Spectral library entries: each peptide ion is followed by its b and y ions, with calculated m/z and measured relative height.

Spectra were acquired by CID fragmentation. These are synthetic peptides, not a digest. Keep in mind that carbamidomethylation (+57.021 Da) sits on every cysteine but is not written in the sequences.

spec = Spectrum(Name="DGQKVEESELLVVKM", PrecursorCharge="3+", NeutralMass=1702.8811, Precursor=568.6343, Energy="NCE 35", mz=np.array([189.1145,215.1082,238.6487,278.1533,295.1907,301.1143,329.1638,351.7328,377.2217,416.2541,429.2092,437.2010,476.2901,524.2914,528.2776,558.2644,588.8127,589.3742,614.8064,638.3469,657.3203,664.3406,702.3943,702.4583,713.8748,766.4236,777.9223,786.3629,794.9344,831.5009,873.3948,918.5328,1002.4374,1047.5754,1115.5215,1228.6056,1327.6740,1426.7424]), ab=np.array([4,52,4,91,7,12,14,20,57,9,48,599,184,43,59,7,18,129,229,999,59,436,208,208,719,13,944,49,7,16,102,9,52,1,33,19,46,50]), ann=["y(3)(2+)","b(4)(2+)","y(4)(2+)","y(2)","y(5)(2+)","b(3)","b(6)(2+)","y(6)(2+)","y(3)","y(7)(2+)","b(4)","b(8)(2+)","y(4)","y(9)(2+)","b(5)","b(10)(2+)","y(10)(2+)","y(5)","b(11)(2+)","y(11)(2+)","b(6)","b(12)(2+)","y(12)(2+)","y(6)","b(13)(2+)","y(13)(2+)","b(14)(2+)","b(7)","y(14)(2+)","y(7)","b(8)","y(8)","b(9)","y(9)","b(10)","b(11)","b(12)","b(13)"])

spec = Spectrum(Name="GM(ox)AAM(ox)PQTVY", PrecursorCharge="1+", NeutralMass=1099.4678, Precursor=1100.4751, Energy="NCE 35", mz=np.array([347.1384,382.1973,494.1738,510.2558,591.2265,607.3086,719.2851,754.3440,820.3328,825.3811,896.4182,919.4012,1043.4536]), ab=np.array([4,29,66,9,33,583,89,99,149,10,27,999,1]), ann=["b(4)","y(3)","b(5)","y(4)","b(6)","y(5)","b(7)","y(6)","b(8)","y(7)","y(8)","b(9)","y(9)"])

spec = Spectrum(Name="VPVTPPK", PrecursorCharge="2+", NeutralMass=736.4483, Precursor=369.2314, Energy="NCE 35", mz=np.array([147.1128,197.1284,244.1656,271.1708,296.1969,319.6972,341.2183,397.2445,442.2660,494.2973,541.3344,591.3501,638.3872]), ab=np.array([6,67,2,5,17,999,45,15,63,2,162,10,106]), ann=["y(1)","b(2)","y(2)","y(5)(2+)","b(3)","y(6)(2+)","y(3)","b(4)","y(4)","b(5)","y(5)","b(6)","y(6)"])

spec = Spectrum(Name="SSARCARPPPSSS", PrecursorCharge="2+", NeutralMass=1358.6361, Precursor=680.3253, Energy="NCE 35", mz=np.array([246.1084,317.1423,377.1667,395.1928,402.2096,474.2195,540.7720,557.7747,562.2402,571.2722,584.2880,593.2933,627.8040,633.2773,636.8093,727.3734,789.3784,798.4105,958.4411,1080.5367,1114.5422,1185.5793]), ab=np.array([9,2,43,44,105,328,4,18,85,999,43,141,314,119,673,95,447,163,237,9,5,10]), ann=["b(3)","b(6)(2+)","y(4)","b(7)(2+)","b(4)","y(5)","b(10)(2+)","y(10)(2+)","b(5)","y(6)","b(11)(2+)","y(11)(2+)","b(12)(2+)","b(6)","y(12)(2+)","y(7)","b(7)","y(8)","y(9)","b(10)","y(10)","y(11)"])

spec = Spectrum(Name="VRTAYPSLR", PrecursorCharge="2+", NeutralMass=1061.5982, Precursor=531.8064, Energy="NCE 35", mz=np.array([175.1190,214.6344,236.6475,256.1768,288.2030,296.1661,318.1792,344.6925,357.2245,375.2350,388.2085,404.2216,428.2616,444.7505,472.2878,482.2722,591.3250,635.3511,688.3777,706.3882,775.4097,807.4359,888.4938,963.5370]), ab=np.array([311,18,14,189,46,20,15,27,76,34,30,14,79,14,446,147,471,231,50,355,249,999,436,4]), ann=["y(1)","b(4)(2+)","y(4)(2+)","b(2)","y(2)","b(5)(2+)","y(5)(2+)","b(6)(2+)","b(3)","y(3)","b(7)(2+)","y(7)(2+)","b(4)","b(8)(2+)","y(4)","y(8)(2+)","b(5)","y(5)","b(6)","y(6)","b(7)","y(7)","b(8)","y(8)"])

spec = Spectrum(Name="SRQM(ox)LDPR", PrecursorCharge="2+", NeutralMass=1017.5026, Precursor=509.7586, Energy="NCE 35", mz=np.array([175.1190,244.1404,260.1208,272.1717,324.1627,372.1990,374.1763,387.1987,388.1920,466.2426,500.2827,519.2344,632.3185,647.3181,747.3454,775.3767,844.3982,931.4778]), ab=np.array([46,61,14,23,11,11,248,29,27,172,999,18,20,19,7,90,29,2]), ann=["y(1)","b(2)","b(4)(2+)","y(2)","y(5)(2+)","b(3)","b(6)(2+)","y(3)","y(6)(2+)","y(7)(2+)","y(4)","b(4)","b(5)","y(5)","b(6)","y(6)","b(7)","y(7)"])

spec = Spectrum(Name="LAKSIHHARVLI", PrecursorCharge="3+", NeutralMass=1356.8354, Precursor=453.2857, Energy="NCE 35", mz=np.array([132.1019,157.1153,185.1284,245.1860,257.1734,313.2234,325.7029,344.2544,354.7294,394.2323,400.2554,423.2589,429.7509,479.8009,500.3555,507.8014,513.3395,523.3169,557.3356,571.3926,587.3644,613.8777,622.8829,650.3984,708.4515,787.4573,845.5104,858.4944,958.5945,1045.6265,1113.6639]), ab=np.array([4,77,87,8,1,10,56,4,790,130,95,107,46,47,71,34,30,294,112,305,999,219,566,284,168,1,26,1,7,8,1]), ann=["y(1)","b(3)(2+)","b(2)","y(2)","b(5)(2+)","b(3)","b(6)(2+)","y(3)","y(6)(2+)","b(7)(2+)","b(4)","y(7)(2+)","b(8)(2+)","y(8)(2+)","y(4)","b(9)(2+)","b(5)","y(9)(2+)","b(10)(2+)","y(5)","y(10)(2+)","b(11)(2+)","y(11)(2+)","b(6)","y(6)","b(7)","y(7)","b(8)","y(8)","y(9)","b(10)"])

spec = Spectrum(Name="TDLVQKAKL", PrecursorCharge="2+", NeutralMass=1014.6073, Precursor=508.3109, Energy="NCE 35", mz=np.array([217.0819,230.1681,260.1969,294.1974,330.1660,331.2340,343.1976,343.7316,378.7162,400.2737,429.2344,442.7636,457.7871,459.3289,557.2930,587.3875,685.3879,686.4559,756.4250,799.5400,884.5200,914.5670]), ab=np.array([310,4,163,11,673,202,2,55,5,999,289,400,215,340,93,699,73,687,521,313,71,19]), ann=["b(2)","y(4)(2+)","y(2)","y(5)(2+)","b(3)","y(3)","b(6)(2+)","y(6)(2+)","b(7)(2+)","y(7)(2+)","b(4)","b(8)(2+)","y(8)(2+)","y(4)","b(5)","y(5)","b(6)","y(6)","b(7)","y(7)","b(8)","y(8)"])

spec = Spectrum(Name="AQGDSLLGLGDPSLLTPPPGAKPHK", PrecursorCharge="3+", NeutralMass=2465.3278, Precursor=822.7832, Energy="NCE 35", mz=np.array([257.1244,284.1717,290.6819,319.1927,367.7190,372.1514,381.2245,416.2454,459.1834,464.7718,509.3195,515.2957,572.2675,580.3566,628.3797,637.3780,685.3515,720.4221,734.4308,742.3730,777.9355,806.4463,831.4835,855.4570,862.9883,891.4991,912.4785,928.5363,948.0411,1004.5831,1027.5055,1029.5840,1043.5626,1048.0991,1105.6127,1134.1233,1142.6681,1160.6184,1211.5902,1255.7521,1324.6743,1342.7842,1437.7584,1439.8369,1538.8060,1886.9858]), ab=np.array([8,5,3,5,8,89,21,61,22,237,18,45,61,29,29,30,132,535,79,70,192,593,48,132,196,999,30,330,605,150,158,93,12,263,100,812,10,17,8,5,35,8,21,39,79,3]), ann=["b(3)","y(2)","y(5)(2+)","y(6)(2+)","y(7)(2+)","b(4)","y(3)","y(8)(2+)","b(5)","y(9)(2+)","y(4)","y(10)(2+)","b(6)","y(5)","y(12)(2+)","y(6)","b(7)","y(14)(2+)","y(7)","b(8)","y(15)(2+)","y(16)(2+)","y(8)","b(9)","y(17)(2+)","y(18)(2+)","b(10)","y(9)","y(19)(2+)","y(20)(2+)","b(11)","y(10)","b(22)(2+)","y(21)(2+)","y(22)(2+)","y(23)(2+)","y(11)","b(24)(2+)","b(13)","y(12)","b(14)","y(13)","b(15)","y(14)","b(16)","b(20)"])

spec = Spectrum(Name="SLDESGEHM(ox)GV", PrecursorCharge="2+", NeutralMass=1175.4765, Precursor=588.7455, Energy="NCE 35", mz=np.array([175.1077,201.1234,294.6259,316.1503,322.1431,323.1367,366.6527,428.1776,431.1740,445.1929,459.2020,488.6875,501.6953,530.2060,532.2249,545.2295,589.2464,645.2661,718.2890,732.2981,855.3479,861.3407,976.3677,1002.3833,1059.4048,1089.4517]), ab=np.array([9,236,1,230,67,9,4,13,7,166,297,385,54,155,147,55,1,523,100,648,82,323,999,48,22,1]), ann=["y(2)","b(2)","y(5)(2+)","b(3)","y(3)","y(6)(2+)","y(7)(2+)","b(8)(2+)","y(8)(2+)","b(4)","y(4)","y(9)(2+)","b(9)(2+)","b(10)(2+)","b(5)","y(10)(2+)","b(6)","y(6)","b(7)","y(7)","b(8)","y(8)","y(9)","b(9)","b(10)","y(10)"])